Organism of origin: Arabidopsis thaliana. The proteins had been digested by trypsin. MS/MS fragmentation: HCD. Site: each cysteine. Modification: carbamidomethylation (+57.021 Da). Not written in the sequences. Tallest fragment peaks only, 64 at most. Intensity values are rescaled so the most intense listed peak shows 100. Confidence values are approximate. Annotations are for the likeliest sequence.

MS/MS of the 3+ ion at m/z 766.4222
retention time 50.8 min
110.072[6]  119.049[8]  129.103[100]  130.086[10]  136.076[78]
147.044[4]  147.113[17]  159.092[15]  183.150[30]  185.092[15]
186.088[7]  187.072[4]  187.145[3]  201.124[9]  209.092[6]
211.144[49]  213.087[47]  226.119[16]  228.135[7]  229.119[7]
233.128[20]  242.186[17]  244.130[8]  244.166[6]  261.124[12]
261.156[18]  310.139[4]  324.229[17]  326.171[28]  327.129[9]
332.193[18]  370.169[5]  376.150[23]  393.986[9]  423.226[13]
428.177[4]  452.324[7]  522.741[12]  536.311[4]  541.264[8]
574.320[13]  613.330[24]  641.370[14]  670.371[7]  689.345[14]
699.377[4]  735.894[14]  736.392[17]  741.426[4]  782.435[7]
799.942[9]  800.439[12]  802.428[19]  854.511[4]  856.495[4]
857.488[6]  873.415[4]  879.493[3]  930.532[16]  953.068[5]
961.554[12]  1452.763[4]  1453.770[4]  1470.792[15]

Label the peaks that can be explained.
147.113 -> y1 +K; 261.156 -> y2 +N; 332.193 -> y3 +A; 574.320 -> y5 +LE; 689.345 -> y6 +D; 802.428 -> y7 +L; 930.532 -> y8 +K; 1470.792 -> y13; 735.894 -> y13++; 799.942 -> y14++ +K; 961.554 -> y17++ +PLI; 641.370 -> y17+++; 261.124 -> b2 +YP; 376.150 -> b3 +D; 699.377 -> b6 +PLI; 129.103 -> y1-H2O; 130.086 -> y1-NH3; 244.130 -> y2-NH3; 1452.763 -> y13-H2O; 233.128 -> a2; 310.139 -> PDP internal; 324.229 -> PLI internal; 326.171 -> DPL internal; 327.129 -> PND internal; 423.226 -> PDPL internal; 428.177 -> PNDT internal; 452.324 -> PLIK internal; 536.311 -> PDPLI internal; 541.264 -> PNDTI internal; 136.076 -> imm Y; 736.392 -> y13++ isotope; 800.439 -> y14++ isotope; 1453.770 -> y13-H2O isotope

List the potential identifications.
YPDPLIKPNDTIKLDLEANK (fairly high, 90%)